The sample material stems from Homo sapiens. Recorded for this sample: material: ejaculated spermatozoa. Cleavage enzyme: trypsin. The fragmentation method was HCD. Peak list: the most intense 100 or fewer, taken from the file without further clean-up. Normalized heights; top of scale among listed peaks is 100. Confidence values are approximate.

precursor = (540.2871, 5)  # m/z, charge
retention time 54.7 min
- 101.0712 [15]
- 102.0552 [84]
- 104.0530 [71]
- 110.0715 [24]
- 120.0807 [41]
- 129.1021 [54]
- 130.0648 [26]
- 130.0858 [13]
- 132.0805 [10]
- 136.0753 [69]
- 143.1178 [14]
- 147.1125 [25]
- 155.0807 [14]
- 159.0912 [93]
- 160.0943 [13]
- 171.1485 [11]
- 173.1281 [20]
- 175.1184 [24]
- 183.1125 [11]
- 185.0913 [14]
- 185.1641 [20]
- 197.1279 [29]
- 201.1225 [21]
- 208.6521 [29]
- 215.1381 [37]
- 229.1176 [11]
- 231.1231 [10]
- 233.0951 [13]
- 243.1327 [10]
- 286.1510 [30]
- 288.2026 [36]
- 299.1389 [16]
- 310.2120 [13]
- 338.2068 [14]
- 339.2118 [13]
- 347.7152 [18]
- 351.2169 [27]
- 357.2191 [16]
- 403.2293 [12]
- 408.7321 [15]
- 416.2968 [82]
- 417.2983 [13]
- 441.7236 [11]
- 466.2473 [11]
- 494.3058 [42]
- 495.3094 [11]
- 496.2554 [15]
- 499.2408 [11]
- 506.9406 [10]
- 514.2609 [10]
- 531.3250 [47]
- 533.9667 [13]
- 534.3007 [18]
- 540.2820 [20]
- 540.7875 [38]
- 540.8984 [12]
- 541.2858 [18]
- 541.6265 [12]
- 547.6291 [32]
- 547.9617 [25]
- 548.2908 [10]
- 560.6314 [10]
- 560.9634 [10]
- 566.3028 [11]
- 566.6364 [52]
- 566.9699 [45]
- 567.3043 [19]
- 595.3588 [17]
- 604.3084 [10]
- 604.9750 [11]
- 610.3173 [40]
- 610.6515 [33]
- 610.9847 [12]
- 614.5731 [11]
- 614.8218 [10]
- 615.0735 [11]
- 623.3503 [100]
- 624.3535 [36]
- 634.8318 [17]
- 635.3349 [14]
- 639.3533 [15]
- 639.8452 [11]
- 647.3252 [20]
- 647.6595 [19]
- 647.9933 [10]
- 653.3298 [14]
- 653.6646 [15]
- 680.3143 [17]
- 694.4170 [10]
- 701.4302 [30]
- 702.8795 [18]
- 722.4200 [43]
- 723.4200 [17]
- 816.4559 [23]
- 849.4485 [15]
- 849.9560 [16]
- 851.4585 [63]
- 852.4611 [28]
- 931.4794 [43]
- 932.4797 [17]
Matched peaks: y1 +K (147.1125); y3 +IR (416.2968); y3 2+ (208.6521); y4 +D (531.3250); y6 +GL (701.4302); y6 2+ (351.2169); y7 +D (816.4559); y7 2+ (408.7321); y8 +D (931.4794); y8 2+ (466.2473); y10 2+ +TV (566.3028); y11 2+ +H (634.8318); y14 3+ +PFK (547.6291); y15 2+ +G (849.4485); y15 3+ (566.6364); y16 3+ +M (610.3173); y17 3+ +E (653.3298); b2 +EL (243.1327); y1-H2O (129.1021); y1-NH3 (130.0858); b3-H2O (338.2068); b4-H2O (494.3058); b5-H2O (623.3503); b6-H2O (722.4200); b7-H2O (851.4585); a1 (102.0552); a2 (215.1381); prec 5+ (540.2820); int GP (155.0807); int TV-CO (173.1281); int TV-H2O (183.1125); int TV (201.1225); int EV (229.1176); int RE (286.1510); int REVE (514.2609); immonium M (104.0530); immonium H (110.0715); immonium F (120.0807); y3 13C (417.2983); b4-H2O 13C (495.3094); y14 3+ 13C (547.9617); y14 3+ 13C2 (548.2908); y15 3+ 13C (566.9699); y15 3+ 13C2 (567.3043); y16 3+ 13C (610.6515); y16 3+ 13C2 (610.9847); b5-H2O 13C (624.3535); y11 2+ 13C (635.3349); y17 3+ 13C (653.6646); b6-H2O 13C (723.4200); y15 2+ 13C (849.9560); b7-H2O 13C (852.4611); y8 13C (932.4797)
Putative peptide: ELIREVEMGPFKHTVDDGLDIRK - confident, 99%
Chemical formula: C118H193N33O37S
Calculated mass: 2696.3956 Da
Backbone bonds with an ion: 13 of 22
Organism: Homo sapiens
Measured neutral mass: 2696.399 Da